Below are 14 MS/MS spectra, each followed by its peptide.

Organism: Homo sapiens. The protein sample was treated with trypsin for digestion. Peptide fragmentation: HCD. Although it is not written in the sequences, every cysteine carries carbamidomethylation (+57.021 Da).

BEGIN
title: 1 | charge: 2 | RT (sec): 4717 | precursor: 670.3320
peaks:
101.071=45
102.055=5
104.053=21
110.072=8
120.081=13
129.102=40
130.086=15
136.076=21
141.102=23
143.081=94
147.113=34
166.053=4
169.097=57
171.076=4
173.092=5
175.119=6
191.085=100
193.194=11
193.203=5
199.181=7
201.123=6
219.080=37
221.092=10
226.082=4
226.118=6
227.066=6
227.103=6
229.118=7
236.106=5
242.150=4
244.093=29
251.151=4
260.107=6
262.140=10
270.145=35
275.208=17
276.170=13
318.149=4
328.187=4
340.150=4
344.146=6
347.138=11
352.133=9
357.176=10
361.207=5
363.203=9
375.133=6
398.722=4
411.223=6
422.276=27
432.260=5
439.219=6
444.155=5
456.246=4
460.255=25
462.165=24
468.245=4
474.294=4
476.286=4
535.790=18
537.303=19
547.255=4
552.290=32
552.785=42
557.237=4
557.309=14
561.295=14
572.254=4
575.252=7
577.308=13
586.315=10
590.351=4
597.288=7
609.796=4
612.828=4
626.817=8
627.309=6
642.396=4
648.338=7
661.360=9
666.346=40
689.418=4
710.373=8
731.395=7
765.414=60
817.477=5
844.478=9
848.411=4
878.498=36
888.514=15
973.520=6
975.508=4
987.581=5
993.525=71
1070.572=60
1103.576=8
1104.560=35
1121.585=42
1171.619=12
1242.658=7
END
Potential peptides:
  SMQDLVEDFKK: 99%
Ion assignments:
147.113 → y1
275.208 → y2
422.276 → y3
537.303 → y4
666.346 → y5
765.414 → y6
878.498 → y7
993.525 → y8
1121.585 → y9
561.295 → y9++
626.817 → y10++
219.080 → b2
347.138 → b3
462.165 → b4
575.252 → b5
129.102 → y1-H2O
130.086 → y1-NH3
648.338 → y5-H2O
975.508 → y8-H2O
1103.576 → y9-H2O
1104.560 → y9-NH3
552.290 → y9-H2O++
552.785 → y9-NH3++
444.155 → b4-H2O
557.237 → b5-H2O
191.085 → a2
547.255 → a5
201.123 → int. DL-CO
229.118 → int. DL
244.093 → int. QD
260.107 → int. MQ
276.170 → int. FK
328.187 → int. DLV
344.146 → int. VED
357.176 → int. QDL
375.133 → int. MQD
456.246 → int. QDLV
101.071 → imm(Q)
102.055 → imm(E)
104.053 → imm(M)
120.081 → imm(F)

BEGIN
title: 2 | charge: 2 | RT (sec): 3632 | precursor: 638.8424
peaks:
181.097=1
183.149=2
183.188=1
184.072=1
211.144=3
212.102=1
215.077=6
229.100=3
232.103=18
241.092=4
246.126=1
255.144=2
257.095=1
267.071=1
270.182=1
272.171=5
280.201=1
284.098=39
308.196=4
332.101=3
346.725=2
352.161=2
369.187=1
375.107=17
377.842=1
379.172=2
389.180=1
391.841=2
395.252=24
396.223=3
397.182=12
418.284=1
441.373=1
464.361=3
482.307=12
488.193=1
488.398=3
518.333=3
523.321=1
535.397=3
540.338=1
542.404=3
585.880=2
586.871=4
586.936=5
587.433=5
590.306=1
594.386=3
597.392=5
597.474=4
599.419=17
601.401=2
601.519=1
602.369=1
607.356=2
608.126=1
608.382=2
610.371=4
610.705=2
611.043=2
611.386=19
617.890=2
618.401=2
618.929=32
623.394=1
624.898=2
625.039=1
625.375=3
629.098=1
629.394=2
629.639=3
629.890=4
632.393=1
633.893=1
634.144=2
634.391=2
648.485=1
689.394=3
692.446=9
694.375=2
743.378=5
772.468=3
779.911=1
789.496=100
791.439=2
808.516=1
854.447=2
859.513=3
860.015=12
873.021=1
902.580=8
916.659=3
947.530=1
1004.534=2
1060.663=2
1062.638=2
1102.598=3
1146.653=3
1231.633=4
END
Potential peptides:
  [+43.0058]-GNCLPPLPLPR: 99%
Ion assignments:
272.171 → y2
482.307 → y4
692.446 → y6
346.725 → y6++
789.496 → y7
395.252 → y7++
902.580 → y8
215.077 → b2
375.107 → b3
488.193 → b4
255.144 → y2-NH3
772.468 → y7-NH3
308.196 → int. LPP
518.333 → int. PPLPL

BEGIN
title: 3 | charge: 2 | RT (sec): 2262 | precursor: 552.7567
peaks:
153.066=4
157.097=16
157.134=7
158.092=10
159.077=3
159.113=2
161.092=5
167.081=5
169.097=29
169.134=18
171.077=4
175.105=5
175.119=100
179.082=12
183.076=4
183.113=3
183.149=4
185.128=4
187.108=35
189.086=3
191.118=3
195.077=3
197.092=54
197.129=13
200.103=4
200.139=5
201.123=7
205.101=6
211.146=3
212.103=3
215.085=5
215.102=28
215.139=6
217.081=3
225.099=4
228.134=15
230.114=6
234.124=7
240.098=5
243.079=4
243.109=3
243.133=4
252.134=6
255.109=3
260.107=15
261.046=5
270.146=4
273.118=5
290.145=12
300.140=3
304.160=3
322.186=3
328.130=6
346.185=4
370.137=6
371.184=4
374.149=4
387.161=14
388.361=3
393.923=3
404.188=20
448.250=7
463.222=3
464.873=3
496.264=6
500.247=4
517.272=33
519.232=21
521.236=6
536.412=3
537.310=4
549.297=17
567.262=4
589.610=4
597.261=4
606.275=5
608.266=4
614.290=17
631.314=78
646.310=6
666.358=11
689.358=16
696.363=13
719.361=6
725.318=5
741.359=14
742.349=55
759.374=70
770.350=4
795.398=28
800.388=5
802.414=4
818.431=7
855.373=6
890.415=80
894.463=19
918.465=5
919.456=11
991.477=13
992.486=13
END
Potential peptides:
  [+42.0106]-ATMQNLNDR: 99%
Ion assignments:
175.119 → y1
290.145 → y2
404.188 → y3
517.272 → y4
631.314 → y5
759.374 → y6
890.415 → y7
215.102 → b2
158.092 → y1-NH3
273.118 → y2-NH3
387.161 → y3-NH3
500.247 → y4-NH3
614.290 → y5-NH3
741.359 → y6-H2O
742.349 → y6-NH3
371.184 → y6-H2O++
197.092 → b2-H2O
328.130 → b3-H2O
187.108 → a2
200.139 → int. NL-CO
228.134 → int. NL
243.109 → int. QN
260.107 → int. MQ
374.149 → int. MQN

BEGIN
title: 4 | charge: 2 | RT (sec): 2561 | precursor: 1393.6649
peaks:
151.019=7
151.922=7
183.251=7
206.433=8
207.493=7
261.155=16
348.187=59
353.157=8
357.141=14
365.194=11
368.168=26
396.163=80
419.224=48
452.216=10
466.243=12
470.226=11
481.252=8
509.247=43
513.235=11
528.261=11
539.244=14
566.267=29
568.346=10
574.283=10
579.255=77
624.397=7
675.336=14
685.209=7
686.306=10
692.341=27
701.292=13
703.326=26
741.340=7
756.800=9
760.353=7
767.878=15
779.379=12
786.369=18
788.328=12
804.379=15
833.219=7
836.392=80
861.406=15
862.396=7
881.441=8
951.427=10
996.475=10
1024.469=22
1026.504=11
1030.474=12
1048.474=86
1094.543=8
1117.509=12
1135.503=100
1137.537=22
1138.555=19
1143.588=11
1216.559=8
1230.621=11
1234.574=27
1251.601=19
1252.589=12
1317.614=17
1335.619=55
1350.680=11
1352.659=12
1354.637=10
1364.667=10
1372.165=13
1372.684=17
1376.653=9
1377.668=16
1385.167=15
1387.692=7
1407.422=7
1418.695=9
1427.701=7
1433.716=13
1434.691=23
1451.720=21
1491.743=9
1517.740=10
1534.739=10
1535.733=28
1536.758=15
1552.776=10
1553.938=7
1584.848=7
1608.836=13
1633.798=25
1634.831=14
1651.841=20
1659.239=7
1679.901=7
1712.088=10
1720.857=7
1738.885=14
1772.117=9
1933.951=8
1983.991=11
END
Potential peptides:
  [+43.0058]-TNHIGHTGYLNTVTVSPDGSLCASGGK: 99%
Ion assignments:
261.155 → y3
348.187 → y4
419.224 → y5
579.255 → y6
692.341 → y7
779.379 → y8
836.392 → y9
951.427 → y10
1048.474 → y11
1135.503 → y12
1234.574 → y13
1335.619 → y14
1434.691 → y15
1535.733 → y16
396.163 → b3
509.247 → b4
566.267 → b5
703.326 → b6
804.379 → b7
861.406 → b8
1024.469 → b9
1137.537 → b10
1251.601 → b11
1451.720 → b13
1552.776 → b14
1651.841 → b15
1030.474 → y11-H2O
1117.509 → y12-H2O
1216.559 → y13-H2O
1317.614 → y14-H2O
1517.740 → y16-H2O
686.306 → b6-NH3
786.369 → b7-H2O
1433.716 → b13-H2O
1534.739 → b14-H2O
767.878 → b14-H2O++
1633.798 → b15-H2O
1720.857 → b16-H2O
368.168 → a3
481.252 → a4
675.336 → a6
1385.167 → precursor-NH3++
353.157 → int. GHTG
357.141 → int. SPDG
365.194 → int. NHI
470.226 → int. PDGSL

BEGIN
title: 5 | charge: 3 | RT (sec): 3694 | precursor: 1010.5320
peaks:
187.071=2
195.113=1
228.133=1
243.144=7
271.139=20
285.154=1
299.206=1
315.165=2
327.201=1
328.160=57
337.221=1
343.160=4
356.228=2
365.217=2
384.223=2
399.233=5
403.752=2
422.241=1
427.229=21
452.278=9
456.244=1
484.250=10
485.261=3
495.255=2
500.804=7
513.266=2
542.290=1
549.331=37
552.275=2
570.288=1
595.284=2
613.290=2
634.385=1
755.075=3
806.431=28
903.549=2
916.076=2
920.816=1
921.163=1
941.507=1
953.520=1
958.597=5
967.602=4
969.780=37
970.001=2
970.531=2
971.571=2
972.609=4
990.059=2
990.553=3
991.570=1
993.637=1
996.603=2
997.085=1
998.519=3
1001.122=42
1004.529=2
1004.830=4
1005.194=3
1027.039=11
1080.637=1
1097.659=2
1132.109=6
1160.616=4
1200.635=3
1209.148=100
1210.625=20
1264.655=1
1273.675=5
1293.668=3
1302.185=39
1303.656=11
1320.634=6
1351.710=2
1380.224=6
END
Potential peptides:
  [+43.0058]-GGLGVGEPGPLGGGGSGGPQMGLPPPPPALRPR: 99%
Ion assignments:
403.752 → y7++
903.549 → y8
452.278 → y8++
500.804 → y9++
1097.659 → y10
549.331 → y10++
634.385 → y12++
941.507 → y19++
998.519 → y21++
1027.039 → y22++
1132.109 → y24++
1160.616 → y25++
1209.148 → y26++
1273.675 → y27++
1302.185 → y28++
1351.710 → y29++
1380.224 → y30++
271.139 → b3
328.160 → b4
427.229 → b5
484.250 → b6
613.290 → b7
1080.637 → y10-NH3
1200.635 → y26-NH3++
1264.655 → y27-H2O++
1293.668 → y28-NH3++
595.284 → b7-H2O
243.144 → a3
399.233 → a5
1004.529 → precursor-H2O+++
187.071 → int. GE
195.113 → int. PP
228.133 → int. GLG
285.154 → int. LGGG
327.201 → int. GLGV
343.160 → int. GVGE
365.217 → int. PGPL
422.241 → int. PGPLG

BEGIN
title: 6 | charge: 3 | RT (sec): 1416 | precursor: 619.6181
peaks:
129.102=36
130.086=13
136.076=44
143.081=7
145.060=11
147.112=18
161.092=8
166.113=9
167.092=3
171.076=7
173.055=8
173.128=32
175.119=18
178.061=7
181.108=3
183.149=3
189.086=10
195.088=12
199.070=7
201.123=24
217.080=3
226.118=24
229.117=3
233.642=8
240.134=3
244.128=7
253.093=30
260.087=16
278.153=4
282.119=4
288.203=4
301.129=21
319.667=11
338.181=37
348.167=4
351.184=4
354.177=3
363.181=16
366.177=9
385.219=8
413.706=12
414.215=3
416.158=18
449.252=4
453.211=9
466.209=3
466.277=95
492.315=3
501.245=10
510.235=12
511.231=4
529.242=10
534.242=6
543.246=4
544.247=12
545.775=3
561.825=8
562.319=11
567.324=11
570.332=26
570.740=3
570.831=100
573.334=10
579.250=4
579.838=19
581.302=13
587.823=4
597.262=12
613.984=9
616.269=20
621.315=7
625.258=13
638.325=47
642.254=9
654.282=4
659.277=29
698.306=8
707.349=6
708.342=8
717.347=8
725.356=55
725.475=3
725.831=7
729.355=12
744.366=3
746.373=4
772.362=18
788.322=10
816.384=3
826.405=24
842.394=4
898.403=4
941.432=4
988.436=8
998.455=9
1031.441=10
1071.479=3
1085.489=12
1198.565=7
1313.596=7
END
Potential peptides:
  [+43.0058]-SLYHDISGDTSGDYRK: 99%
Ion assignments:
147.112 → y1
466.277 → y3
233.642 → y3++
581.302 → y4
638.325 → y5
319.667 → y5++
725.356 → y6
363.181 → y6++
826.405 → y7
413.706 → y7++
941.432 → y8
998.455 → y9
1085.489 → y10
543.246 → y10++
1198.565 → y11
1313.596 → y12
725.831 → y13++
244.128 → b2
544.247 → b4
659.277 → b5
772.362 → b6
1031.441 → b9
129.102 → y1-H2O
130.086 → y1-NH3
449.252 → y3-NH3
707.349 → y6-H2O
354.177 → y6-H2O++
534.242 → y10-H2O++
226.118 → b2-H2O
898.403 → b8-H2O
744.366 → a6
145.060 → int. SG
161.092 → int. TS-CO
171.076 → int. TS-H2O
173.055 → int. GD
173.128 → int. IS-CO
189.086 → int. TS
199.070 → int. DT-H2O
201.123 → int. IS
217.080 → int. DT
229.117 → int. DI
253.093 → int. HD
260.087 → int. SGD
301.129 → int. YH
366.177 → int. HDI
414.215 → int. LYH
416.158 → int. YHD
453.211 → int. HDIS
529.242 → int. LYHD
136.076 → imm(Y)

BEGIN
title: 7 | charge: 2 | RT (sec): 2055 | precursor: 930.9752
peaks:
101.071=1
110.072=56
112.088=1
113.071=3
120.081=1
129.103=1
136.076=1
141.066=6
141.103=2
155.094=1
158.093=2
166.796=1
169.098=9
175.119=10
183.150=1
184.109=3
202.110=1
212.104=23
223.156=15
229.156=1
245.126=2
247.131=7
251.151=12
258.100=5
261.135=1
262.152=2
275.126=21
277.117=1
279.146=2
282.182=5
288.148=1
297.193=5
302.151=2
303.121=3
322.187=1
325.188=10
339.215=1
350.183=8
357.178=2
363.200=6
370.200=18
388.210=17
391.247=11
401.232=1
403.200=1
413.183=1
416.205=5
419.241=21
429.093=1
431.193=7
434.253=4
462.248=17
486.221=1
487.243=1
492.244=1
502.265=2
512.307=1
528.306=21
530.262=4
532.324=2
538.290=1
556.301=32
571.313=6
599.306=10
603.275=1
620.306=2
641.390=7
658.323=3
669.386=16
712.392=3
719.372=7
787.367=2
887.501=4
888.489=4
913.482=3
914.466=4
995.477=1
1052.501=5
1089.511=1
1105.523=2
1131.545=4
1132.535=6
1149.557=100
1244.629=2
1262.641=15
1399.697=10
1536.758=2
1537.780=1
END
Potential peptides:
  [+43.0058]-PAIHHIPGFEVQETSR: 99%
Ion assignments:
175.119 → y1
262.152 → y2
363.200 → y3
492.244 → y4
620.306 → y5
719.372 → y6
995.477 → y8
1052.501 → y9
1149.557 → y10
1262.641 → y11
1399.697 → y12
1536.758 → y13
141.066 → b1
212.104 → b2
325.188 → b3
462.248 → b4
599.306 → b5
712.392 → b6
158.093 → y1-NH3
245.126 → y2-NH3
603.275 → y5-NH3
1131.545 → y10-H2O
1132.535 → y10-NH3
1244.629 → y11-H2O
113.071 → a1
184.109 → a2
297.193 → a3
434.253 → a4
571.313 → a5
223.156 → int. IH-CO
247.131 → int. HH-CO
251.151 → int. IH
275.126 → int. HH
277.117 → int. FE
302.151 → int. PGF
322.187 → int. AIH
357.178 → int. EVQ
388.210 → int. IHH
431.193 → int. PGFE
486.221 → int. EVQE
530.262 → int. PGFEV
658.323 → int. PGFEVQ
101.071 → imm(Q)
110.072 → imm(H)
112.088 → imm(R-NH3)
120.081 → imm(F)

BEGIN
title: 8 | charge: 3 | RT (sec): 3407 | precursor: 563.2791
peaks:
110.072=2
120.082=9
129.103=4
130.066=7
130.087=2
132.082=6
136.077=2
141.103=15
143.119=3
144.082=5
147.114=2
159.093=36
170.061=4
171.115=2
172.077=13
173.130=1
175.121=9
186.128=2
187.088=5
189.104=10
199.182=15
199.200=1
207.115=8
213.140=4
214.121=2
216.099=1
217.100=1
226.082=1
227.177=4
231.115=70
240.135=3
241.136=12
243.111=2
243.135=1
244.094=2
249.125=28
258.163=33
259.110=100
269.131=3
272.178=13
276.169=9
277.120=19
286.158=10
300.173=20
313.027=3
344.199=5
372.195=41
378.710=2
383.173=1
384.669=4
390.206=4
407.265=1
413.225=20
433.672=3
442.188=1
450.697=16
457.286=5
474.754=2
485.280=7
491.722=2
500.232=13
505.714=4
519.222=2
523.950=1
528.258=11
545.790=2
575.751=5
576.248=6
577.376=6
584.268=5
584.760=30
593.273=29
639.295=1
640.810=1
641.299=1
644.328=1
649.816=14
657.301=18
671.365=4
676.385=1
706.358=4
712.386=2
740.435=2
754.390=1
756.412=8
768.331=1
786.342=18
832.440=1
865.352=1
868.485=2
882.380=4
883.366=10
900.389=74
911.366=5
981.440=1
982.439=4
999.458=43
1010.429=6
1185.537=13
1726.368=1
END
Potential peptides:
  [+42.0106]-SFLIWVNEEDHTR: 99%
Ion assignments:
175.121 → y1
276.169 → y2
413.225 → y3
528.258 → y4
657.301 → y5
786.342 → y6
900.389 → y7
450.697 → y7++
999.458 → y8
500.232 → y8++
1185.537 → y9
593.273 → y9++
649.816 → y10++
706.358 → y11++
277.120 → b2
390.206 → b3
639.295 → y5-H2O
768.331 → y6-H2O
384.669 → y6-H2O++
882.380 → y7-H2O
883.366 → y7-NH3
442.188 → y7-NH3++
981.440 → y8-H2O
982.439 → y8-NH3
491.722 → y8-NH3++
584.268 → y9-H2O++
584.760 → y9-NH3++
640.810 → y10-H2O++
641.299 → y10-NH3++
259.110 → b2-H2O
372.195 → b3-H2O
485.280 → b4-H2O
671.365 → b5-H2O
249.125 → a2
199.182 → int. LI-CO
214.121 → int. VN
216.099 → int. NE-CO
226.082 → int. NE-H2O
227.177 → int. LI
244.094 → int. NE
258.163 → int. WV-CO
272.178 → int. IW-CO
286.158 → int. WV
300.173 → int. IW
110.072 → imm(H)
120.082 → imm(F)
159.093 → imm(W)

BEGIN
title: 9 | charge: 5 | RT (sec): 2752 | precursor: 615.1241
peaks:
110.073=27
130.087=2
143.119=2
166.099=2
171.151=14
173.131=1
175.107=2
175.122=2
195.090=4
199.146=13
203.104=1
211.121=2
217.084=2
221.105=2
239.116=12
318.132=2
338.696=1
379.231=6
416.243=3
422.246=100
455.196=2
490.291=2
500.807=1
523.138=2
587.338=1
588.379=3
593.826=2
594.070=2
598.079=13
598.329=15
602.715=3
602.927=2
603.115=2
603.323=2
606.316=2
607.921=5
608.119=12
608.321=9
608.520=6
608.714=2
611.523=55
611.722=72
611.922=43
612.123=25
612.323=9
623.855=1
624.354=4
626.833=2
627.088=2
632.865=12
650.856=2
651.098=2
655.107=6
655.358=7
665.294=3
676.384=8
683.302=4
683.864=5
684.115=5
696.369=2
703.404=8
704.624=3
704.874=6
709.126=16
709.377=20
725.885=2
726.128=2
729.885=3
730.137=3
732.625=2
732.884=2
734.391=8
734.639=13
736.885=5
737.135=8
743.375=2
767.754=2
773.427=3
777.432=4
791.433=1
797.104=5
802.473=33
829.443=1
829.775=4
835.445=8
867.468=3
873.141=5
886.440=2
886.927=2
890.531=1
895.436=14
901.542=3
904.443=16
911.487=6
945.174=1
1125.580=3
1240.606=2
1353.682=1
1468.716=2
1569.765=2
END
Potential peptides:
  HTTDLDASKIRSGYFDERYVLSSRVR: 90%
Ion assignments:
175.122 → y1
490.291 → y8++
379.231 → y9+++
632.865 → y10++
422.246 → y10+++
773.427 → y19+++
797.104 → y20+++
835.445 → y21+++
873.141 → y22+++
911.487 → y23+++
945.174 → y24+++
239.116 → b2
455.196 → b4
683.302 → b6
904.443 → b16++
587.338 → y5-NH3
623.855 → y10-H2O++
624.354 → y10-NH3++
221.105 → b2-H2O
665.294 → b6-H2O
895.436 → b16-H2O++
211.121 → a2
611.523 → precursor-H2O^5
611.722 → precursor-NH3^5
203.104 → int. TT
217.084 → int. TD
318.132 → int. TTD
110.073 → imm(H)
611.922 → precursor-NH3^5 isotope
612.123 → precursor-NH3^5 2nd isotope
612.323 → precursor-NH3^5 3rd isotope

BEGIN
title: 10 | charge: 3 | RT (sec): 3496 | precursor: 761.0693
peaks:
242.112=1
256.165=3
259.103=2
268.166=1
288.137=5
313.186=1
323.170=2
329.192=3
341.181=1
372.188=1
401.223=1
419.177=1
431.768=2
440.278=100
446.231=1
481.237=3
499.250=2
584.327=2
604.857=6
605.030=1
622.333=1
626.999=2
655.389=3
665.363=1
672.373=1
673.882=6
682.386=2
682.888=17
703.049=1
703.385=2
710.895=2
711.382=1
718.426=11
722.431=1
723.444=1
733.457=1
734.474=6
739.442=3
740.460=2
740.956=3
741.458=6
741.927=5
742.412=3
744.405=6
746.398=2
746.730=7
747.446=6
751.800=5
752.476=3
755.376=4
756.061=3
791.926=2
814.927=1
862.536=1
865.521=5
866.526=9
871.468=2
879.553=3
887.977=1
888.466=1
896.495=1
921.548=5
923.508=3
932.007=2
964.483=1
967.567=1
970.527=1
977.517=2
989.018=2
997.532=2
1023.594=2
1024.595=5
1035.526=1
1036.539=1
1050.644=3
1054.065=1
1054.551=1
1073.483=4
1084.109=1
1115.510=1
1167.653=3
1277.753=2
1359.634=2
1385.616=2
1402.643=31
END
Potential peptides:
  [+43.0058]-MIMATNRPDTLDPALLRPGR: 90%
Ion assignments:
329.192 → y3
879.553 → y8
440.278 → y8++
604.857 → y11++
710.895 → y13++
896.495 → y16++
932.007 → y17++
997.532 → y18++
1054.065 → y19++
703.049 → y19+++
288.137 → b2
419.177 → b3
1073.483 → b9
1402.643 → b12
431.768 → y8-NH3++
887.977 → y16-NH3++
989.018 → y18-NH3++
1385.616 → b12-NH3
703.385 → y19+++ isotope

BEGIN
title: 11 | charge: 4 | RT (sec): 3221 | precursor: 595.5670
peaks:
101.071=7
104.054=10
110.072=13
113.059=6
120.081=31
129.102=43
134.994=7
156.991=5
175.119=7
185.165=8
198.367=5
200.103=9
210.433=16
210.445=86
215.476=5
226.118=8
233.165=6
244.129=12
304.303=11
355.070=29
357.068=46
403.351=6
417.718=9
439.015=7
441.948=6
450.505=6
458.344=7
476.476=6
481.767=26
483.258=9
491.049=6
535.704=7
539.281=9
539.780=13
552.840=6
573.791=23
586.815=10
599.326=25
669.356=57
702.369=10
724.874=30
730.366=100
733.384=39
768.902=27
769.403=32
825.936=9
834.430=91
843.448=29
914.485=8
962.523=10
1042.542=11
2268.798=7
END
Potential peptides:
  SRINAGMLAQFIDKPVCFVGR: 90%
Ion assignments:
175.119 → y1
834.430 → y7
417.718 → y7++
962.523 → y8
481.767 → y8++
539.281 → y9++
669.356 → y11++
733.384 → y12++
768.902 → y13++
599.326 → b6
730.366 → b7
843.448 → b8
914.485 → b9
1042.542 → b10
586.815 → y10-H2O++
724.874 → y12-NH3++
702.369 → a7
200.103 → int. AQ
244.129 → int. DK
101.071 → imm(Q)
104.054 → imm(M)
120.081 → imm(F)
769.403 → y13++ isotope

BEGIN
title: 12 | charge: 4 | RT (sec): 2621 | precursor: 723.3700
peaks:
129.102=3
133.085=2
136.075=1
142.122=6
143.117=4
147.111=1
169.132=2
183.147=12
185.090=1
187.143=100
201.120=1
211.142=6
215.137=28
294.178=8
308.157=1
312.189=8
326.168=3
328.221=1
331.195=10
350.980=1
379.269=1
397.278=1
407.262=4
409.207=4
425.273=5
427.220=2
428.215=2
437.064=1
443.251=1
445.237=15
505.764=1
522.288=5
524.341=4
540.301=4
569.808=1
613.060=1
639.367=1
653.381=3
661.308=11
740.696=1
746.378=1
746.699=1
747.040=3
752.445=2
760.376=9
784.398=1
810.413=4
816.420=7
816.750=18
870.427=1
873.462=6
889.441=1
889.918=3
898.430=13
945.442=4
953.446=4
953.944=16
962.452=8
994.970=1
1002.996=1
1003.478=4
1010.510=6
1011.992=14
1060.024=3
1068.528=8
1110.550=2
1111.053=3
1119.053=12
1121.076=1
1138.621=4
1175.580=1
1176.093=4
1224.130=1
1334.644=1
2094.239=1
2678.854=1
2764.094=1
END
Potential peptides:
  TILDPLTLVQGNQNEDKHLVTDNPSK at M+1: 90%
Ion assignments:
147.111 → y1
331.195 → y3
445.237 → y4
661.308 → y6
760.376 → y7
873.462 → y8
1010.510 → y9
505.764 → y9++
1138.621 → y10
569.808 → y10++
898.430 → y16++
962.452 → y17++
1011.992 → y18++
1068.528 → y19++
1119.053 → y20++
746.378 → y20+++
1175.580 → y21++
1224.130 → y22++
816.420 → y22+++
215.137 → b2
328.221 → b3
443.251 → b4
540.301 → b5
653.381 → b6
129.102 → y1-H2O
427.220 → y4-H2O
428.215 → y4-NH3
889.918 → y16-NH3++
953.446 → y17-H2O++
953.944 → y17-NH3++
1002.996 → y18-H2O++
1003.478 → y18-NH3++
1060.024 → y19-NH3++
1110.550 → y20-NH3++
522.288 → b5-H2O
187.143 → a2
183.147 → int. PL-CO
185.090 → int. PS
201.120 → int. VT
211.142 → int. PL
294.178 → int. PLT-H2O
312.189 → int. PLT
326.168 → int. LDP
425.273 → int. PLTL
524.341 → int. PLTLV
816.750 → y22+++ isotope
1111.053 → y20-NH3++ isotope

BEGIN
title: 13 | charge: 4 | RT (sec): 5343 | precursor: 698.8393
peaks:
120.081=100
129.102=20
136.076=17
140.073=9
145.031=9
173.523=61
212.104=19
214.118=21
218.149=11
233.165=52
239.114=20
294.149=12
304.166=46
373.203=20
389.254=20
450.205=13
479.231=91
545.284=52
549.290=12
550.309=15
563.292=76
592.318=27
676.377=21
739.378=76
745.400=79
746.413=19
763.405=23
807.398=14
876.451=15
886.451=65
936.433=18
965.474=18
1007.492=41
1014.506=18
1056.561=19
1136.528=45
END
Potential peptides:
  HTGPGILSMANAGPNTNGSQFFICTAK at M+1: 90%
Ion assignments:
218.149 → y2
479.231 → y4
592.318 → y5
739.378 → y6
886.451 → y7
1014.506 → y8
239.114 → b2
450.205 → b5
563.292 → b6
676.377 → b7
763.405 → b8
965.474 → b10
129.102 → y1-H2O
545.284 → b6-H2O
745.400 → b8-H2O
373.203 → b8-H2O++
876.451 → b9-H2O
212.104 → int. PN
120.081 → imm(F)

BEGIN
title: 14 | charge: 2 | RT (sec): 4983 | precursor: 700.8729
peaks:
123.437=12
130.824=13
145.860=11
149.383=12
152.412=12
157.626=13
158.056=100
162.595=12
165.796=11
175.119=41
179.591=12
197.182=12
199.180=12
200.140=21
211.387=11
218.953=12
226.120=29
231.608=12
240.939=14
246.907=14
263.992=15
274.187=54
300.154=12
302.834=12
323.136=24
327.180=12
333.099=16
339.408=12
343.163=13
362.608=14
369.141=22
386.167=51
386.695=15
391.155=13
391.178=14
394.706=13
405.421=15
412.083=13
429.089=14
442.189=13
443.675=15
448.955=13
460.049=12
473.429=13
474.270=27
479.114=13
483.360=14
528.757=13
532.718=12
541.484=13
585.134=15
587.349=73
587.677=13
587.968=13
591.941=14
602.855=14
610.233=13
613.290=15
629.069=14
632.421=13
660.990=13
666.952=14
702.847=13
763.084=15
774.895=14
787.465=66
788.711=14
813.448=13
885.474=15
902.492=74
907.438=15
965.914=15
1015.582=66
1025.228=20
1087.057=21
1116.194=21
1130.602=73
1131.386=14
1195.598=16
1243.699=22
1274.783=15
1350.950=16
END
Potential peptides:
  [+42.0106]-DLDLDSIIAEVR: 90%
Ion assignments:
175.119 → y1
274.187 → y2
474.270 → y4
587.349 → y5
787.465 → y7
902.492 → y8
1015.582 → y9
1130.602 → y10
1243.699 → y11
885.474 → y8-NH3
300.154 → int. AEV